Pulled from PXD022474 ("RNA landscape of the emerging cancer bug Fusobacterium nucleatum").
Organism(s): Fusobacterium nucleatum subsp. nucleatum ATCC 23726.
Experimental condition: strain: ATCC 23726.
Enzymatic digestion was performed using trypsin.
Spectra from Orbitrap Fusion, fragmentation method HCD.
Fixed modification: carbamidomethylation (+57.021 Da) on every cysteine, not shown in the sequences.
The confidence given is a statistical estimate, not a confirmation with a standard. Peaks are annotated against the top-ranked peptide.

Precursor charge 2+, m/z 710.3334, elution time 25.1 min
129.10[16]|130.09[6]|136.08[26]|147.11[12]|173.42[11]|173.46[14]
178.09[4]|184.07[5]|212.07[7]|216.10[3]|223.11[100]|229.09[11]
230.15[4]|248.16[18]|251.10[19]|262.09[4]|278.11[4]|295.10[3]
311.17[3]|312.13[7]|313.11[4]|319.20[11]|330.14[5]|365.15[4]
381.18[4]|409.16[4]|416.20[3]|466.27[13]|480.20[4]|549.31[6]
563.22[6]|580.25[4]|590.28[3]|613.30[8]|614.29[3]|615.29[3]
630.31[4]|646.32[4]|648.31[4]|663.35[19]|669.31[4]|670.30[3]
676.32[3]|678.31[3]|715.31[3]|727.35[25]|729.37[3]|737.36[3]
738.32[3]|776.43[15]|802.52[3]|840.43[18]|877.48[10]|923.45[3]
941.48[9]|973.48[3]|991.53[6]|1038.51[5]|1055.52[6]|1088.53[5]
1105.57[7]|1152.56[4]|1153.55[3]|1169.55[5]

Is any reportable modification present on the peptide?
Yes. To report: oxidation on M8.

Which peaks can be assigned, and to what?
y1-H2O (129.10); y1-NH3 (130.09); imm. Y (136.08); y1 (147.11); int(NT) (216.10); a2 (223.11); int(NN) (229.09); y2-H2O (230.15); y2 (248.16); b2 (251.10); int(NM[+15.9949]) (262.09); int(YN) (278.11); int(NNT-H2O) (312.13); y3 (319.20); int(NNT) (330.14); b3 (365.15); y4 (466.27); int(NM[+15.9949]FA) (480.20); y5-CH4SO (549.31); y5 (613.30); y6-CH4SO (663.35); y6 (727.35); y7-CH4SO (776.43); y7 (840.43); y8-CH4SO (877.48); y8-H2O (923.45); y8 (941.48); y9-CH4SO (991.53); y9-NH3 (1038.51); y9 (1055.52); y10 (1169.55)

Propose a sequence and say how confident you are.
SYNNTINM[+15.9949]FATK
Match probability: 0.99

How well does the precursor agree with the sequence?
The m/z should be 710.3323 in theory, so the error is +1.6 ppm.

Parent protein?
Tryptophan--tRNA ligase (trpS, Q8RGA3), residues 195 to 206.

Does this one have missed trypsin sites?
There are none.